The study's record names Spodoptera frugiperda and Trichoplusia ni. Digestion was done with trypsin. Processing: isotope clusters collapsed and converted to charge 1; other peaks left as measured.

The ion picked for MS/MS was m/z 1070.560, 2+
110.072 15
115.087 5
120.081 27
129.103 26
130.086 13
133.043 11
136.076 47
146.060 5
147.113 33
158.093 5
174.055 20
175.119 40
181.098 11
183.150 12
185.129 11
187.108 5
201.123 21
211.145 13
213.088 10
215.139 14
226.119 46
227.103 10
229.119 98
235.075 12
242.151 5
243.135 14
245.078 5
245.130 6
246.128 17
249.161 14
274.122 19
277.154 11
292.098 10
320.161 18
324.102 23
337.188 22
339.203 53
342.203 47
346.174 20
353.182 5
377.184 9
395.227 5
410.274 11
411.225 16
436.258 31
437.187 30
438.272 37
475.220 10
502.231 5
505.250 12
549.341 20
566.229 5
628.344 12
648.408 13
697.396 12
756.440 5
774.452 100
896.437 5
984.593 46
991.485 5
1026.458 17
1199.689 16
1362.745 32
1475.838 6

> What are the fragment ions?
147.113 -> y1; 337.188 -> y2; 436.258 -> y3; 549.341 -> y4; 774.452 -> y6; 984.593 -> y8; 1199.689 -> y11; 1362.745 -> y12; 1475.838 -> y13; 229.119 -> b2; 342.203 -> b3; 129.103 -> y1-H2O; 130.086 -> y1-NH3; 320.161 -> y2-NH3; 201.123 -> a2; 183.150 -> internal-PL-CO; 211.145 -> internal-PL; 215.139 -> internal-EL-CO; 226.119 -> internal-PQ; 242.151 -> internal-QI; 243.135 -> internal-EL; 246.128 -> internal-C[+57.0215]I-CO; 249.161 -> internal-LY-CO; 274.122 -> internal-C[+57.0215]I; 277.154 -> internal-LY; 324.102 -> internal-YC[+57.0215]; 339.203 -> internal-LPQ; 437.187 -> internal-LYC[+57.0215]; 438.272 -> internal-PQIV; 566.229 -> internal-ELYC[+57.0215]; 628.344 -> internal-PQIVW[+3.9949]; 648.408 -> internal-PLPQIV; 133.043 -> Imm-C(cam); 136.076 -> Imm-Y

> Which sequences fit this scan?
1) VELYC[+57.0215]IYGGTPLPQIVW[+3.9949]K: probable, 90%

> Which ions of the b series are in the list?
b2 and b3.

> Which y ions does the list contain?
y1, y2, y3, y4, y6, y8, y11, y12 and y13.